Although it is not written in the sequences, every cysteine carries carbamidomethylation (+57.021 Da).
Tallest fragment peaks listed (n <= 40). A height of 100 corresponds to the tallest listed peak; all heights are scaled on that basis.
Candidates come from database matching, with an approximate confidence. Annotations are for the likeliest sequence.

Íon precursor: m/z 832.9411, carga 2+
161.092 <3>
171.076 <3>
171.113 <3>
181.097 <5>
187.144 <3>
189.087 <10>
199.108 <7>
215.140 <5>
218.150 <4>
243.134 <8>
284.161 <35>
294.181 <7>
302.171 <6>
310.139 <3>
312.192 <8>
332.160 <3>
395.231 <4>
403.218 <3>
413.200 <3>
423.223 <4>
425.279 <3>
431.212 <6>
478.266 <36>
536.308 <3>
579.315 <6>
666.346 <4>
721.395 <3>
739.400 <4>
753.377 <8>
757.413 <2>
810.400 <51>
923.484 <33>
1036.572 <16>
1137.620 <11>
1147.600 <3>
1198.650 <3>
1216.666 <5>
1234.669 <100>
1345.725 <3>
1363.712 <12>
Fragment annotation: 218.150 [y2], 478.266 [y4], 579.315 [y5], 666.346 [y6], 753.377 [y7], 810.400 [y8], 923.484 [y9], 1036.572 [y10], 1137.620 [y11], 1234.669 [y12], 1363.712 [y13], 189.087 [b2], 302.171 [b3], 431.212 [b4], 1216.666 [y12-H2O], 171.076 [b2-H2O], 284.161 [b3-H2O], 413.200 [b4-H2O], 161.092 [a2], 403.218 [a4], 171.113 [LG internal], 181.097 [PT-H2O internal], 187.144 [TI-CO internal], 199.108 [PT internal], 215.140 [TI internal], 243.134 [IE internal], 294.181 [PTL-H2O internal], 312.192 [PTL internal], 332.160 [PYA internal], 425.279 [PTLL internal]
Suggested sequence: STIEPTLLGSSTPYAK
Probability correct: 0.99
Calculated monoisotopic mass: 1663.8669 Da | Backbone bonds with an ion: 12 of 15 | Source protein: Serine/arginine repetitive matrix protein 2-like (LOC113508830, A0A7E5X5N9)

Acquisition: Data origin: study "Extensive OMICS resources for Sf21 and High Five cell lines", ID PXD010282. Species in the dataset: Spodoptera frugiperda and Trichoplusia ni. Sample conditions: strain: High Five; material: cells; extract: tryptic peptides, high pH reversed-phase prefractionated; method: MaxQuant Andromeda peak list, HCD FTMS. The proteins had been digested by trypsin. These are deconvoluted peaks, so an ion of higher charge, the precursor included, can appear at its 1+ m/z.